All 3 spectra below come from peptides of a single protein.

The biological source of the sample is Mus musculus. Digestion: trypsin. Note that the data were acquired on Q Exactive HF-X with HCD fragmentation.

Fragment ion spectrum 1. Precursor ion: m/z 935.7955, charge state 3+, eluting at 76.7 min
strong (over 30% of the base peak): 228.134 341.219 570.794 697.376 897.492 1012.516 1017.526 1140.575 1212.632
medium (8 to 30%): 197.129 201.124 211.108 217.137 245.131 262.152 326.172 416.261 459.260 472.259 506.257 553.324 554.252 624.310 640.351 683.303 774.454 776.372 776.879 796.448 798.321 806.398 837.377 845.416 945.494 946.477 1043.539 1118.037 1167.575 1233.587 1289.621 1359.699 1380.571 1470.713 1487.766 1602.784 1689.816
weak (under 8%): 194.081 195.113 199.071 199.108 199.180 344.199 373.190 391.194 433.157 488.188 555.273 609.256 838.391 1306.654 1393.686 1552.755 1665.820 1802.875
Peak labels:
int. VT	201.124
b2-NH3	211.108
int. LM-CO	217.137
b2	228.134
int. LM	245.131
b3	341.219
int. LMV	344.199
int. QLM	373.190
y4	416.261
int. TDSE	433.157
b4	472.259
y5	553.324
y6	640.351
y7	697.376
y8	796.448
y16++	845.416
y9	897.492
y10	1012.516
y21++	1118.037
y22++	1167.575
y12	1212.632
y24++	1289.621
y13	1359.699
y14-NH3	1470.713
y14	1487.766
y15	1602.784
y16	1689.816
y17	1802.875
Proposed peptide: VQLMVTDSELSDQFSIDTVGSHGAIR
ID confidence: 99%

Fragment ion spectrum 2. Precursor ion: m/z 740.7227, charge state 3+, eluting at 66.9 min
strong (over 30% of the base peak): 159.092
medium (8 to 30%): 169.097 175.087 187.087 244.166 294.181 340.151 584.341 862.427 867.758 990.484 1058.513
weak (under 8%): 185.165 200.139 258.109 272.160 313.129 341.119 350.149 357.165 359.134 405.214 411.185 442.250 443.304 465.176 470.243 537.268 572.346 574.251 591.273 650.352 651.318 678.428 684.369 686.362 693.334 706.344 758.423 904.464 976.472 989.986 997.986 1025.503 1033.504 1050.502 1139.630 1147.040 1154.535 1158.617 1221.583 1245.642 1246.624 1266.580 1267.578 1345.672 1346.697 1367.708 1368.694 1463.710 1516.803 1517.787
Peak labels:
imm(W)	159.092
y2	244.166
b2	258.109
int. GIT	272.160
b3-NH3	340.151
int. AYIG	405.214
b4-NH3	411.185
y4	443.304
y5	572.346
b5-NH3	574.251
b5	591.273
y6	758.423
y10	1158.617
y11	1245.642
b13-H2O	1345.672
y12	1346.697
y14	1516.803
Proposed peptide: QEVAYIGITSSDVVWEAKPK
ID confidence: 99%

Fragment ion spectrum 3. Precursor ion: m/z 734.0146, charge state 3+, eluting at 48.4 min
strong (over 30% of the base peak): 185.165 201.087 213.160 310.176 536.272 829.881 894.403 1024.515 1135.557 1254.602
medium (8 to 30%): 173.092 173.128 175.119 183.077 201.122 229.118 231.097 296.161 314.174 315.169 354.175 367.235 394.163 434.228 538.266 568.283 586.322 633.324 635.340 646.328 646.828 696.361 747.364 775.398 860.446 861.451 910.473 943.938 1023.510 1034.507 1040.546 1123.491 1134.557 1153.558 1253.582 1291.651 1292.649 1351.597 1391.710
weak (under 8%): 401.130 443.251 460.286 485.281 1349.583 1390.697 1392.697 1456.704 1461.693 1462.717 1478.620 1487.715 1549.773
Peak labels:
a2	173.092
b2-H2O	183.077
b2	201.087
b3-H2O	296.161
y2	310.176
b3	314.174
y4	536.272
y5	635.340
y14++	829.881
y15++	894.403
y16++	943.938
y8-NH3	1023.510
y8	1040.546
y12	1456.704
Proposed peptide: EAIVESDSEAENYKVPEYK
ID confidence: 99%

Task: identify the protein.
Intermembrane lipid transfer protein VPS13A (Vps13a, Q5H8C4).